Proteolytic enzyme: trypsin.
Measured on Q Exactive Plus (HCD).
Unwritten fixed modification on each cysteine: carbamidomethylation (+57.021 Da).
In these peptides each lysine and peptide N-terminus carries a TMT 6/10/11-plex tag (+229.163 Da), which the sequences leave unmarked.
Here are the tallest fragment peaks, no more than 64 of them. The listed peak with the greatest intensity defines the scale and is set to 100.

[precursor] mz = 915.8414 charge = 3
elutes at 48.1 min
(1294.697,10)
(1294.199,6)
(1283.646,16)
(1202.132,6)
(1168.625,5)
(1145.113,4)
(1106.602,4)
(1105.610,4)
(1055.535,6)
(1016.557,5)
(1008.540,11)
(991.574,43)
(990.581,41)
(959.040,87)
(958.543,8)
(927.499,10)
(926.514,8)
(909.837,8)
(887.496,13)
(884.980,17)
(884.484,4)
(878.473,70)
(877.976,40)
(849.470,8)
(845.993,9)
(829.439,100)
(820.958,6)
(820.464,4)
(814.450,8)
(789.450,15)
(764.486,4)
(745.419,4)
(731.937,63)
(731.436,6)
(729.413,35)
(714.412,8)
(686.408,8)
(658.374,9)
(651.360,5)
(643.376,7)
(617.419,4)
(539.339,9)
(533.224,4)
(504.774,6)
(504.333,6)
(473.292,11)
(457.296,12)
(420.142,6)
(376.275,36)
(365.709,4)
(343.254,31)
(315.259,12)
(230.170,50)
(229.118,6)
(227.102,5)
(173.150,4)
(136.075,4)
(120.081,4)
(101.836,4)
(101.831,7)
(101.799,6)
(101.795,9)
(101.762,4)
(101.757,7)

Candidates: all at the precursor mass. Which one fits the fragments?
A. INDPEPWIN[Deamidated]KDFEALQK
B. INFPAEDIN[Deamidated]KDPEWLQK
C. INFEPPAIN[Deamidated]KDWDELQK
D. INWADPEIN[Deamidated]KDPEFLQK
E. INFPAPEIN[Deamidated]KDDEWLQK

Candidate D. Matching the b and y ions to the spectrum gives 7 for A, 7 for B, 9 for C, 23 for D and 7 for E.

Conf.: 99%
Fragment annotation: 829.439 -> b5, 959.040 -> y12 2+, 878.473 -> b11 2+, 731.937 -> y8 2+, 230.170 -> cleaved tag, 990.581 -> y6, 376.275 -> y1, 343.254 -> b1, 1283.646 -> b9, 789.450 -> y9 2+, 315.259 -> a1, 457.296 -> b2, 473.292 -> int. N[Deamidated]K, 927.499 -> int. PEIN[Deamidated]KD, 845.993 -> y10 2+, 909.837 -> prec-H2O 3+, 714.412 -> b4, 643.376 -> b3, 1202.132 -> y16 2+, 1055.535 -> b7, 229.118 -> int. IN[Deamidated], 820.958 -> b10 2+, 504.333 -> y2, 227.102 -> int. PE, 1016.557 -> y13 2+, 1168.625 -> b8, 617.419 -> y3, 120.081 -> immonium F, 1145.113 -> y15 2+, 764.486 -> y4, 1105.610 -> y7